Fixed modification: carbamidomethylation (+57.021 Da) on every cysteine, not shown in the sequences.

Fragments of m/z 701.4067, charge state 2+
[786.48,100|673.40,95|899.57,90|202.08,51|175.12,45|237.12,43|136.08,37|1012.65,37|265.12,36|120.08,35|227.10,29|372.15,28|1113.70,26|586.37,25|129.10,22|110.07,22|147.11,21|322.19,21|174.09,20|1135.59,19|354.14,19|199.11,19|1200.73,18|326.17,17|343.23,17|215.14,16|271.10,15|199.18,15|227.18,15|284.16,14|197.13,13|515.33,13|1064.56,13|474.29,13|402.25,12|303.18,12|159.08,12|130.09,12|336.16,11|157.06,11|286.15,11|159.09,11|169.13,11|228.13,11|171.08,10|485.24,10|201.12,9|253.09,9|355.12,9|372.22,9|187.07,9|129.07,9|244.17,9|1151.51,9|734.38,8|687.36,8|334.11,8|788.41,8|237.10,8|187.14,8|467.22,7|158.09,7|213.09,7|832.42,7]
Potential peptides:
#1 NSSTLLLSALVQR - 0.99
PTMs: none; Formula: C60H108N18O20; Monoisotopic mass: 1400.7987 Da; Error: +0.1 ppm; Intensity explained: 55%; Bond coverage: 11 of 12; Neutral mass: 1400.799 Da
Ion assignments:
158.09  y1-NH3
159.08  int(SA)
174.09  a2
175.12  y1
187.14  int(TL-CO)
197.13  int(TL-H2O)
199.18  int(LL-CO)
201.12  int(LS)
202.08  b2
215.14  int(TL)
227.18  int(LL)
228.13  int(VQ)
271.10  b3-H2O
286.15  y2-NH3
303.18  y2
372.15  b4-H2O
402.25  y3
485.24  b5-H2O
515.33  y4
586.37  y5
673.40  y6
786.48  y7
899.57  y8
1012.65  y9
1113.70  y10
1200.73  y11

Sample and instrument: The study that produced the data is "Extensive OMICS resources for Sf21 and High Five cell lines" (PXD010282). The study covers Spodoptera frugiperda and Trichoplusia ni. Conditions of this sample: strain: Sf21; material: cells; extract: tryptic peptides, high pH reversed-phase prefractionated; method: MaxQuant Andromeda peak list, HCD FTMS. Proteins were digested with trypsin. Charge deconvolution was applied to those fragments whose charge was readable.